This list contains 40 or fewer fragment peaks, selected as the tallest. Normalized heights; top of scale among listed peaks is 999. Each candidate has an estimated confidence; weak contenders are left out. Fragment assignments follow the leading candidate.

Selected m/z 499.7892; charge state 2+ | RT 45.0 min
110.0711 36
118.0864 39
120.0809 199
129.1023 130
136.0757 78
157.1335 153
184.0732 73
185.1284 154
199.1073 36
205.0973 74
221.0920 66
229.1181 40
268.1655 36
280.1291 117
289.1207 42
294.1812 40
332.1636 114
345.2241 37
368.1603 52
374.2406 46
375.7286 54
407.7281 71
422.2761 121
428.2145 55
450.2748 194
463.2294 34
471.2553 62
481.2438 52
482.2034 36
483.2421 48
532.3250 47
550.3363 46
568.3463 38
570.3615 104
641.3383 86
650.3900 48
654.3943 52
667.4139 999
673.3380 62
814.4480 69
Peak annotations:
ion	m/z
y1	118.0864
y3	374.2406
y5	570.3615
y6	667.4139
y7	814.4480
y7^2+	407.7281
b2	185.1284
b3	332.1636
y2-NH3	229.1181
y6-NH3	650.3900
y7-CH4SO^2+	375.7286
b3-CH4SO	268.1655
a2	157.1335
internal PPV	294.1812
internal PPVK	422.2761
internal PPVKQ	550.3363
Rank 1: ALM[+15.9949]PPVKQV
Confidence: very high
Not ruled out: n/a
Modifications: oxidation on M3
Elemental formula: C45H79N11O12S
Calculated monoisotopic mass: 997.5630 Da
Precursor error: +0.8 ppm
Explained intensity: 56%
From protein: Rho GTPase-activating protein 12 (ARHGAP12, Q8IWW6)
Protein positions: 76-84
Observed mass: 997.564 Da
Stretches of unproven order: A1-L2, P5-V6, K7-Q8

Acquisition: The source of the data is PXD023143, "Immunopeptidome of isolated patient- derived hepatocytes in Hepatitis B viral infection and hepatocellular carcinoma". Biological source: Homo sapiens. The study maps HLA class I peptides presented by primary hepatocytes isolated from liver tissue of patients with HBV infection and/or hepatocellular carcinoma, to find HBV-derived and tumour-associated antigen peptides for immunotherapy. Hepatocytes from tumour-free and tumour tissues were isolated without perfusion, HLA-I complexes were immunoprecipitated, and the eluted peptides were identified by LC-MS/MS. Sample details: extract: HLA-I bound peptides (immunoprecipitation). Digestion protocol: none (no protease). The instrument in this experiment was Orbitrap Fusion Lumos; ions were fragmented by HCD.